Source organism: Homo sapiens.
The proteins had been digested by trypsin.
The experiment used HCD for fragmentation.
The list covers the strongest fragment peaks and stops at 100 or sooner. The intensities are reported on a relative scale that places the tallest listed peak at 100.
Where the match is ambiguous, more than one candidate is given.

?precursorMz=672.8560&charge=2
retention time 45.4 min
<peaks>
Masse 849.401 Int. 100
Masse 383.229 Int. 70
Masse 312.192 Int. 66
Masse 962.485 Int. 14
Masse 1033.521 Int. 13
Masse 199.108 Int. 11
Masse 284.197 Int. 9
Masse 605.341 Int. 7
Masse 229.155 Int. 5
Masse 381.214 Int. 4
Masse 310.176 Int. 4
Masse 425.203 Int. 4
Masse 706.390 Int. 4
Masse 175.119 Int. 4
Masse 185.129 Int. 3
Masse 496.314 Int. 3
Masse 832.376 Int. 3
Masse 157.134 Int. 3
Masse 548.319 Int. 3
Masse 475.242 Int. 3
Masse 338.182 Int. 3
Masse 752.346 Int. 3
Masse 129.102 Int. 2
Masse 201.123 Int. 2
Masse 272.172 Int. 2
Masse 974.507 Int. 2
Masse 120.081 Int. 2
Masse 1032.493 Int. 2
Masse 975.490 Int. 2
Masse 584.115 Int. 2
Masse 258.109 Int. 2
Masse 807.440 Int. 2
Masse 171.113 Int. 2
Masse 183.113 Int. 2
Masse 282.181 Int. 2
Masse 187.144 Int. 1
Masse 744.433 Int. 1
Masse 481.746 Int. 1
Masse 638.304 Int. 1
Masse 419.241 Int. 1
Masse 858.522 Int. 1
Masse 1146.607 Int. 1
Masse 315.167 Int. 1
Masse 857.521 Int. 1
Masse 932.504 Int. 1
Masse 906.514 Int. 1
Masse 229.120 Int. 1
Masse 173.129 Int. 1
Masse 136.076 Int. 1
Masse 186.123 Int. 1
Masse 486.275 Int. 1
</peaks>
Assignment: (ac)-GVLAIPNYHYR
Estimated probability: 99%
Not ruled out: -
PTMs: acetylation on the N-terminus
Formula: C63H93N17O16
Monoisotopic mass: 1343.6986 Da
Backbone bonds with an ion: 9 of 10
Source protein: Hydroperoxide isomerase ALOXE3 (ALOXE3, Q9BYJ1)
Order not shown by the fragments: G1-V2
Peak annotations: 175.119 is y1 | 338.182 is y2 | 475.242 is y3 | 638.304 is y4 | 752.346 is y5 | 849.401 is y6 | 425.203 is y6++ | 962.485 is y7 | 481.746 is y7++ | 1033.521 is y8 | 1146.607 is y9 | 199.108 is b2 | 312.192 is b3 | 383.229 is b4 | 496.314 is b5 | 832.376 is y6-NH3 | 171.113 is a2 | 284.197 is a3 | 157.134 is internal LA-CO | 185.129 is internal LA | 282.181 is internal AIP | 136.076 is imm(Y)